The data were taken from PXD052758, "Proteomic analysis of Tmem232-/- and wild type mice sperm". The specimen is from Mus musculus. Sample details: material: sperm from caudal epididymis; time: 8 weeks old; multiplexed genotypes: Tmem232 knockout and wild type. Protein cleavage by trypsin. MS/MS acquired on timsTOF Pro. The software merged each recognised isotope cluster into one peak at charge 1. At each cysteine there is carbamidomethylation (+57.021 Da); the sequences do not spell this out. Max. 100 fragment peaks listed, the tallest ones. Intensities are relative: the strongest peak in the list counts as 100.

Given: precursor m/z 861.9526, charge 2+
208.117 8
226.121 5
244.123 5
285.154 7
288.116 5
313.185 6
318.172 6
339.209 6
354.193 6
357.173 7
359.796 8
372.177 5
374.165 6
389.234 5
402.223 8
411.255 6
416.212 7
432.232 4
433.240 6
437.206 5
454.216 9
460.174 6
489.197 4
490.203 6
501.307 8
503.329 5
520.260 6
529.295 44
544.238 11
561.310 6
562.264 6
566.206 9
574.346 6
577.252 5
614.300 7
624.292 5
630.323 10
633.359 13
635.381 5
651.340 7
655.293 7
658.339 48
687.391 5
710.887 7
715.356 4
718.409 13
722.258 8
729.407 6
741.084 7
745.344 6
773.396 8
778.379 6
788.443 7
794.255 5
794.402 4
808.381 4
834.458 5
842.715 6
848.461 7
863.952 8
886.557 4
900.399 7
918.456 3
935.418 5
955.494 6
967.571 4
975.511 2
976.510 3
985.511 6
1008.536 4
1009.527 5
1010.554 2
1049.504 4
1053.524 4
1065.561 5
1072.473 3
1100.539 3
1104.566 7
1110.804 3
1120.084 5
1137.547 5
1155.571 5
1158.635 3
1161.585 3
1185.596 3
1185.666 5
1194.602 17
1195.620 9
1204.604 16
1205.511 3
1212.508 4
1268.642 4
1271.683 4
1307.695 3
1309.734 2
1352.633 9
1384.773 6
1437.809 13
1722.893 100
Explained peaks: {"y3 +EIK": 389.234, "y5 +IM": 633.359, "y8 +FLD": 1008.536, "y9 +G": 1065.561, "y10 +E": 1194.602, "y11 +I": 1307.695, "b3 +TAD": 288.116, "b4 +K": 416.212, "b5 +I": 529.295, "b6 +E": 658.339, "b7 +G": 715.356, "b9 +FL": 975.511, "b11-H2O": 1185.596, "precursor": 1722.893, "int(DIME)": 489.197}
Assignment: TADKIEGFLDIMEIK
Probability correct: 0.99
Alternatives: nothing close
Chemical formula: C77H127N17O25S | Intensity explained: 35% | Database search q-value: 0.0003 | Source protein: 1-phosphatidylinositol 4,5-bisphosphate phosphodiesterase gamma-2 (Plcg2, Q8CIH5) | Location: 57-71 | Organism: Mus musculus | Neutral mass: 1721.891 Da | Order not fixed by the main ion series: T1-D3, F8-L9, I11-M12, E13-K15